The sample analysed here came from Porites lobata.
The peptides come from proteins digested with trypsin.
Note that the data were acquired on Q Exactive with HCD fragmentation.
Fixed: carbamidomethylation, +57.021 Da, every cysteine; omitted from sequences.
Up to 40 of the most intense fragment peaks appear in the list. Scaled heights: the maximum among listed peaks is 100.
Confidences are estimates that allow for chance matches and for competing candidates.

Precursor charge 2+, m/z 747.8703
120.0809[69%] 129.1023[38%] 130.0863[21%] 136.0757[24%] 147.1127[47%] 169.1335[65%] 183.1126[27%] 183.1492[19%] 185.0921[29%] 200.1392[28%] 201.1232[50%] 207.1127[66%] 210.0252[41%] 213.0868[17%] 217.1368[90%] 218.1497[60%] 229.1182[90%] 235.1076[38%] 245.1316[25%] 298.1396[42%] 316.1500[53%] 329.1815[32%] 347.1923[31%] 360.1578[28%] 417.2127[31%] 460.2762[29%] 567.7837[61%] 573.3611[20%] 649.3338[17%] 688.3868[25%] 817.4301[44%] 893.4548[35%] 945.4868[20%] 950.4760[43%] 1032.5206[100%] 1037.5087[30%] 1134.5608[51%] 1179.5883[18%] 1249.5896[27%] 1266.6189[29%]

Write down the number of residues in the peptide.
Residues: 13.

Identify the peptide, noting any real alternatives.
1) LDSFSQEDLLEAK (0.99)

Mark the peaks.
120.0809 → imm(F)
129.1023 → y1-H2O
130.0863 → y1-NH3
147.1127 → y1
200.1392 → y2-H2O
201.1232 → a2
207.1127 → internal SF-CO
218.1497 → y2
229.1182 → b2
235.1076 → internal SF
298.1396 → b3-H2O
316.1500 → b3
329.1815 → y3-H2O
347.1923 → y3
460.2762 → y4
573.3611 → y5
688.3868 → y6
817.4301 → y7
945.4868 → y8
1032.5206 → y9
1179.5883 → y10
1249.5896 → y11-NH3
1266.6189 → y11

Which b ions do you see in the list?
b2 and b3.

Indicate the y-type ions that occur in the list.
y1, y2, y3, y4, y5, y6, y7, y8, y9, y10 and y11.

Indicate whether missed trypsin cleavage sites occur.
The peptide contains none.